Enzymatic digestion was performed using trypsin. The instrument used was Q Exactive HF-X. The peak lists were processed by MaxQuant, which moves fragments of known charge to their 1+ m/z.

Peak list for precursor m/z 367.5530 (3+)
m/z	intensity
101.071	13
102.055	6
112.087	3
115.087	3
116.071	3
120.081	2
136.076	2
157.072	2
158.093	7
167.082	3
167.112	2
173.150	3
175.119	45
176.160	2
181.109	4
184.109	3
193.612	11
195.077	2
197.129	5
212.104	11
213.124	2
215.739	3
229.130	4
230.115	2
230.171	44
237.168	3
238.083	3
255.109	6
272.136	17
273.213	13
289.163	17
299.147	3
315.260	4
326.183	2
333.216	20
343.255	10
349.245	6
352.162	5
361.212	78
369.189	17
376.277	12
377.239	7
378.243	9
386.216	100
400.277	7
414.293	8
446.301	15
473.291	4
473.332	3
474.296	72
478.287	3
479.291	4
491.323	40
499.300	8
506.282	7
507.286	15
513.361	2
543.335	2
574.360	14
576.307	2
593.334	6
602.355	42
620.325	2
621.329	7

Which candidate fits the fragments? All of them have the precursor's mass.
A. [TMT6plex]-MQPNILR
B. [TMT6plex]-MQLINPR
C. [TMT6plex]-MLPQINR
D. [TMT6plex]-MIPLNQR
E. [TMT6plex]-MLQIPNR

Candidate E. Totals of matched b and y ions: 2 for A, 6 for B, 4 for C, 3 for D and 8 for E.

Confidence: 0.95
Peak assignments:
101.071  Q immonium
112.087  R-NH3 immonium
158.093  y1-NH3
175.119  y1
184.109  internal PN-CO
193.612  y3++
212.104  internal PN
230.171  cleaved tag
272.136  y2-NH3
289.163  y2
333.216  a1
361.212  b1
369.189  y3-NH3
386.216  y3
446.301  a2
474.296  b2
499.300  y4
574.360  a3
602.355  b3